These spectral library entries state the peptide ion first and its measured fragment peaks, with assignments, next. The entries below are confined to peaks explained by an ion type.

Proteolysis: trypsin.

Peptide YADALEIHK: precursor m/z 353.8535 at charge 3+
110.071; 68 <imm. H> | 129.101; 17 <y1-H2O> | 130.087; 8 <y1-NH3> | 136.075; 100 <imm. Y> | 207.111; 15 <a2> | 235.108; 5 <b2> | 251.151; 7 <internal-IH> | 254.649; 3 <y4-H2O²⁺> | 266.162; 8 <y2-H2O> | 350.135; 10 <b3>
380.194; 6 <internal-EIH> | 397.255; 11 <y3> | 508.286; 7 <y4-H2O> | 526.301; 23 <y4> | 639.385; 24 <y5> | 710.421; 11 <y6> | 825.445; 13 <y7> | 896.485; 3 <y8>
Conf.: high, 99%